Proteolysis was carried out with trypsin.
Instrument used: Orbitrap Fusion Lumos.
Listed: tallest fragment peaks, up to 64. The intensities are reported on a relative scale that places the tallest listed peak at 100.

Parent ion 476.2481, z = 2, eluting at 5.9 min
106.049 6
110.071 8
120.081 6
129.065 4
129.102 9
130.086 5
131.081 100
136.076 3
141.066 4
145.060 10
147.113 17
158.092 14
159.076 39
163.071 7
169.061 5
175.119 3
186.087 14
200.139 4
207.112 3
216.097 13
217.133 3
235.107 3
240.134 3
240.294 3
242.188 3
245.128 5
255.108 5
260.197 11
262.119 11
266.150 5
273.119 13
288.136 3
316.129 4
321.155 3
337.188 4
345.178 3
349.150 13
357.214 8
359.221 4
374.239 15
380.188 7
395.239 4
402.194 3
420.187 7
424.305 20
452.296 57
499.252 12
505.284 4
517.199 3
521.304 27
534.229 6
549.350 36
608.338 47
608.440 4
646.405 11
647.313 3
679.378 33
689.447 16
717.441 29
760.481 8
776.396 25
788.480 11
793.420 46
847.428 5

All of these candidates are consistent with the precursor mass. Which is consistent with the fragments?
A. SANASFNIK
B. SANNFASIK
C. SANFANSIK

Best fit: A
Series b and y, matched ions: 9 for A, 7 for B and 7 for C.

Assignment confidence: 0.99
Matched peaks: 131.08 -> a2, 608.34 -> y5, 793.42 -> y7, 159.08 -> b2, 679.38 -> y6, 521.30 -> y4, 776.40 -> y7-NH3, 147.11 -> y1, 374.24 -> y3, 186.09 -> int. AN, 158.09 -> int. AN-CO, 349.15 -> int. SFN, 273.12 -> b3, 262.12 -> int. FN, 260.20 -> y2, 129.10 -> y1-H2O, 357.21 -> y3-NH3, 420.19 -> int. NASF, 120.08 -> Imm-F, 130.09 -> y1-NH3, 847.43 -> y8-NH3, 255.11 -> b3-H2O, 141.07 -> b2-H2O, 235.11 -> int. SF, 242.19 -> y2-H2O, 207.11 -> int. SF-CO
Further peaks fit a co-eluting peptide: RVPVPPAAGS (2+, m/z 475.77): 106.05 -> y1, 163.07 -> y2, 452.30 -> b4, 499.25 -> y6, 549.35 -> b5, 646.41 -> b6, 717.44 -> b7, 788.48 -> b8